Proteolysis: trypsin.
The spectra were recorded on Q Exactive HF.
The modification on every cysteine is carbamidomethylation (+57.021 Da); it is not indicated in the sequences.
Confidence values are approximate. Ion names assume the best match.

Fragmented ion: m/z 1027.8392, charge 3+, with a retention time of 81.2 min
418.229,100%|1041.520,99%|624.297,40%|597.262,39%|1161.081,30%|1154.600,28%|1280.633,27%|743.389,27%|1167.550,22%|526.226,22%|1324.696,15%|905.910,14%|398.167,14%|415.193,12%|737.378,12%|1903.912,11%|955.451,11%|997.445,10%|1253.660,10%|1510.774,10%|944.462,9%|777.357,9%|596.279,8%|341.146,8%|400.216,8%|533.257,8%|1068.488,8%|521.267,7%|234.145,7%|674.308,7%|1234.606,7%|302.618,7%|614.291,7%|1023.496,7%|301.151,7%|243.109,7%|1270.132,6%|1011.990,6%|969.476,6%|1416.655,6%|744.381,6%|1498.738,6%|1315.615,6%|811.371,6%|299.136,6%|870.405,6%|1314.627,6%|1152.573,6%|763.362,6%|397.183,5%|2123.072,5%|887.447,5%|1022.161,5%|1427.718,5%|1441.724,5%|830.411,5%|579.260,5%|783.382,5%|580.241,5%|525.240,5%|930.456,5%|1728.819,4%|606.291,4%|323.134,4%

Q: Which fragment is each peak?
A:
  234.15 y2 +SK
  418.23 y4 +PS
  533.26 y5 +D
  743.39 y7 +PL
  830.41 y8 +S
  887.45 y9 +G
  944.46 y10 +G
  1041.52 y11 +P
  521.27 y11++
  1154.60 y12 +L
  1253.66 y13 +V
  1324.70 y14 +A
  1510.77 y15 +W
  1161.08 y22++
  1234.61 y23++ +F
  1270.13 y24++ +A
  1441.72 y28++
  301.15 b3 +QAT
  415.19 b5 +GG
  614.29 b7 +QA
  400.22 y4-H2O
  870.41 y9-NH3
  1023.50 y11-H2O
  1152.57 y22-NH3++
  341.15 b4-NH3
  397.18 b5-H2O
  398.17 b5-NH3
  525.24 b6-H2O
  526.23 b6-NH3
  596.28 b7-H2O
  597.26 b7-NH3
  1416.66 b14-H2O
  777.36 b15-H2O++
  905.91 b17-H2O++
  955.45 b18-H2O++
  1011.99 b19-H2O++
  1022.16 p-NH3+++
  243.11 internal GGQ
  299.14 internal PGGS

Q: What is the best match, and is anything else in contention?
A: QATGGQAFPQSVFDHWAVLPGGSPLDPSSK, probability 99%